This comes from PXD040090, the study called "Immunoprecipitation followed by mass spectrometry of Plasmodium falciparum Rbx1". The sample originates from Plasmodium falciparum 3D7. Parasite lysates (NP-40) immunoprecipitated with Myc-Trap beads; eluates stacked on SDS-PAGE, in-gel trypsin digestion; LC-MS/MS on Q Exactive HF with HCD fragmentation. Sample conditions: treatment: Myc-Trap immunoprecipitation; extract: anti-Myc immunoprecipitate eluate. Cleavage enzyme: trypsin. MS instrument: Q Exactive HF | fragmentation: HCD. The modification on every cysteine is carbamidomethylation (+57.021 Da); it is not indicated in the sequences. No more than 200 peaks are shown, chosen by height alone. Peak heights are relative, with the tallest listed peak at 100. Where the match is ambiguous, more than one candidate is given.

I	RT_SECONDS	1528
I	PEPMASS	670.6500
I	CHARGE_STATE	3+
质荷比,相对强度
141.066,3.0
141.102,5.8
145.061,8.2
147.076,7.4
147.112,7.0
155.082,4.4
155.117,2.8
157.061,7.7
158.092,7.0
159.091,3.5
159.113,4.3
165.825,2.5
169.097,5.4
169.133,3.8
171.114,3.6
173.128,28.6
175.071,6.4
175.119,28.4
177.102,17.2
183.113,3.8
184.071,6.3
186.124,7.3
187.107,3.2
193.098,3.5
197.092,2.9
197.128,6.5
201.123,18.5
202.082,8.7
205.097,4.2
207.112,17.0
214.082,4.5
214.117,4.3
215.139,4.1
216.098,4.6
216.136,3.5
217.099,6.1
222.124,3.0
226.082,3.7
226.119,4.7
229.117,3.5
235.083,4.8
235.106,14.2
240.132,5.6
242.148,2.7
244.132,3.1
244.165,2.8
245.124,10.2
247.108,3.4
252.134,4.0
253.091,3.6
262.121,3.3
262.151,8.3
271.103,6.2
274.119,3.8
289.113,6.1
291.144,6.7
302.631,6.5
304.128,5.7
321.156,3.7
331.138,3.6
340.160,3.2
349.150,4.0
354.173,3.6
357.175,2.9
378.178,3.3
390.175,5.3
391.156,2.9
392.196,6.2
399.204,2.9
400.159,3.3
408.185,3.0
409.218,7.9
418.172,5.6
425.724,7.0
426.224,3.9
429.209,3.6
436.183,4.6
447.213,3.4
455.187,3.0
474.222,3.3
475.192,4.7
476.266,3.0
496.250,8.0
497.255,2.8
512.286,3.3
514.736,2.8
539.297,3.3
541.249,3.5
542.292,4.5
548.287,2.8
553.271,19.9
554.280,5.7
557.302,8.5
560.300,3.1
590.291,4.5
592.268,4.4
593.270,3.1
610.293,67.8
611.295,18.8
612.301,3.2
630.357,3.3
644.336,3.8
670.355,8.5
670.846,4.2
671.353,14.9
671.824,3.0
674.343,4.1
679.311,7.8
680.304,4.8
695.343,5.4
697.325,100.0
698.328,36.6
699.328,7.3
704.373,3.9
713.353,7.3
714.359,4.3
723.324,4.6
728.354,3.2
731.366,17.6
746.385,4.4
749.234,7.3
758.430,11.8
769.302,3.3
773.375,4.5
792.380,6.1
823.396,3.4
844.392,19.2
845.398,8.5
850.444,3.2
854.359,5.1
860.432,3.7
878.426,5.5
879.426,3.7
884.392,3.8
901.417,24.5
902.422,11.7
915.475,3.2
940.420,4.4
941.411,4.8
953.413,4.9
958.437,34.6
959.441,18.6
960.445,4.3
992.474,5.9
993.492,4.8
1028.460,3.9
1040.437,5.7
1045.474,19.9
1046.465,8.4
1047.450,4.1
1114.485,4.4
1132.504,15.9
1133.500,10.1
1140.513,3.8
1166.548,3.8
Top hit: SSKGSLGGGFSSGGFSGGSFSR - near certain, 99%
Chemical formula: C85H128N26O31; Calculated mass: 2008.9239 Da; Precursor error: +2.1 ppm; Backbone bonds with an ion: 16 of 21; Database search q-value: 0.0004; Species: Homo sapiens
Explained peaks: 697.325 -> y7, 610.293 -> y6, 698.328 -> y7 isotope, 958.437 -> y10, 173.128 -> internal-SL-CO, 175.119 -> y1, 901.417 -> y9, 1045.474 -> y11, 553.271 -> y5, 844.392 -> y8, 611.295 -> y6 isotope, 959.441 -> y10 isotope, 201.123 -> internal-SL, 731.366 -> b9, 177.102 -> internal-GF-CO, 207.112 -> internal-FS-CO, 1132.504 -> y12, 235.106 -> internal-FS, 902.422 -> y9 isotope, 245.124 -> y2-NH3, 1133.500 -> y12 isotope, 202.082 -> internal-SGG, 845.398 -> y8 isotope, 262.151 -> y2, 145.061 -> internal-GS, 496.250 -> y4, 409.218 -> y3, 679.311 -> y7-H2O, 157.061 -> b2-H2O, 147.076 -> a2, 699.328 -> y7 2nd isotope, 186.124 -> internal-KG, 713.353 -> b9-H2O, 158.092 -> y1-NH3, 175.071 -> b2, 184.071 -> internal-SGG-H2O, 392.196 -> y3-NH3, 217.099 -> internal-FS-H2O, 289.113 -> internal-SSGG, 680.304 -> y7-NH3, 941.411 -> y10-NH3, 542.292 -> b6-H2O, 940.420 -> y10-H2O, 1114.485 -> y12-H2O, 960.445 -> y10 2nd isotope, 714.359 -> b9-H2O isotope, 205.097 -> internal-GF, 674.343 -> b8, 349.150 -> internal-GGFS, 884.392 -> y9-NH3, 1166.548 -> b14, 183.113 -> internal-SL-H2O, 860.432 -> b10-H2O, 171.114 -> internal-LG, 429.209 -> b5-H2O, 216.136 -> internal-SK, 262.121 -> internal-GGF, 612.301 -> y6 2nd isotope, 340.160 -> y7-H2O++, 560.300 -> b6, 497.255 -> y4 isotope